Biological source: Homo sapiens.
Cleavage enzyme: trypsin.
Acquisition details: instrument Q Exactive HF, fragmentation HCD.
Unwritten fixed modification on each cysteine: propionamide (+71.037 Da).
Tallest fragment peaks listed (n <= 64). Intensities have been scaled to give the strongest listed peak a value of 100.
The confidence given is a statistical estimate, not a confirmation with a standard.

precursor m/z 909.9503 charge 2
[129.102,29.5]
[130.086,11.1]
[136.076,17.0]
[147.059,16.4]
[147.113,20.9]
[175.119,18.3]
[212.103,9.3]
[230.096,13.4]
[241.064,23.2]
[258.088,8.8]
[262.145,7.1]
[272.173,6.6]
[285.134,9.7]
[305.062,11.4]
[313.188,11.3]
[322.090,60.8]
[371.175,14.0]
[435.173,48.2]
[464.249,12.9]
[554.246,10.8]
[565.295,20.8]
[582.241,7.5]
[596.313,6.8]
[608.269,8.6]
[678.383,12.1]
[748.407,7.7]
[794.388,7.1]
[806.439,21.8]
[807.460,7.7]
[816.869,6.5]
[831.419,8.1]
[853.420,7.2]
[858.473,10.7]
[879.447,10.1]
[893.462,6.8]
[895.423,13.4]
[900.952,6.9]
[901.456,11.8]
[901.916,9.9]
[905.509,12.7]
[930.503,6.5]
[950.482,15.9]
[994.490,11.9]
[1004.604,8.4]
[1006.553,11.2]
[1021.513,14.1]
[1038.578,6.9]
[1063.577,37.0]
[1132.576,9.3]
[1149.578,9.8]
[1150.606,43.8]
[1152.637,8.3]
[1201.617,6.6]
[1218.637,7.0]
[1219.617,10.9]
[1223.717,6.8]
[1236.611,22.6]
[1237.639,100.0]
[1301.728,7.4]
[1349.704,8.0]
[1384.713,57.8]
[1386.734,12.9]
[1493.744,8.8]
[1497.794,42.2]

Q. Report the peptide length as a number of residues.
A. A total of 16 residues.

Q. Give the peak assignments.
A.
1237.639  y12
322.090  b2
1384.713  y13
435.173  b3
1150.606  y11
1497.794  y14
1063.577  y10
806.439  y7
565.295  y5
175.119  y1
147.059  a1
371.175  b3-CH4SO
464.249  y4
905.509  y8
678.383  y6
1006.553  y9
1219.617  y12-H2O
554.246  a4
582.241  b4

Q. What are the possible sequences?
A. CM(ox)LFSSGTVQLTTTSR [probable]

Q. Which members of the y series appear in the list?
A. y1, y4, y5, y6, y7, y8, y9, y10, y11, y12, y13 and y14.

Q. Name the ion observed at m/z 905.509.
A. The ion at m/z 905.509 is y8, corresponding to the last 8 residues (VQLTTTSR), charge 1+.